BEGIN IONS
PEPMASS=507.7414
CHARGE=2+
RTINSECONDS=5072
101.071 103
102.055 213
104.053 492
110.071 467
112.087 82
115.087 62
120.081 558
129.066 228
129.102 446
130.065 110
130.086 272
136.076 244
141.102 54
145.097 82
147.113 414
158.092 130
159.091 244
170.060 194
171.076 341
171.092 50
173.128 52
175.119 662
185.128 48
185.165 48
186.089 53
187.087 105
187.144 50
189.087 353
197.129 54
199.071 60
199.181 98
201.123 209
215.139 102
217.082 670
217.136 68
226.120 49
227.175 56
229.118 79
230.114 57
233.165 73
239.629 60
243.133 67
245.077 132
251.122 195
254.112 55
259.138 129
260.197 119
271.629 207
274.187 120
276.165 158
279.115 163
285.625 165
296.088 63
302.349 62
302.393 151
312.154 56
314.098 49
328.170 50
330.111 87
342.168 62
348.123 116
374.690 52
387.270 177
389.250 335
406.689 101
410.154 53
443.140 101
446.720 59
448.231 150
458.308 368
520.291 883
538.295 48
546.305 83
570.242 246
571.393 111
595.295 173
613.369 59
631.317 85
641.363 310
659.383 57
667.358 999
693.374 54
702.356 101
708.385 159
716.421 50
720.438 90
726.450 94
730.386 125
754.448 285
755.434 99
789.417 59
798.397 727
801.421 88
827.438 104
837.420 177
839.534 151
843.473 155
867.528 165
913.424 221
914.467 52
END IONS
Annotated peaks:
175.119 y1 +R
276.165 y2 +T
389.250 y3 +I
520.291 y4 +M
667.358 y5 +F
798.397 y6 +M
913.424 y7 +D
217.082 b2 +TD
348.123 b3 +M
158.092 y1-NH3
259.138 y2-NH3
199.071 b2-H2O
330.111 b3-H2O
189.087 a2
410.154 int(MFM)
104.053 imm(M)
112.087 imm(R-NH3)
120.081 imm(F)
Peptide: TDMFMITR
Confidence in the match: 99%
Alternative assignments: none found
Calculated monoisotopic mass: 1013.4674 Da
Explained intensity: 39%
Backbone bonds with an ion: 7 of 7
Measured neutral mass: 1013.468 Da
Residues the ladder does not order: none

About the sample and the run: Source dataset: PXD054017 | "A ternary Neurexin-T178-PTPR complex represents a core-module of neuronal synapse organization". The study covers Mus musculus and Rattus norvegicus. The sample: material: brain membrane fraction; treatment: none (input membranes); method: Q Exactive HF-X, HCD top25. The protease used was trypsin. Peptides were fragmented with HCD.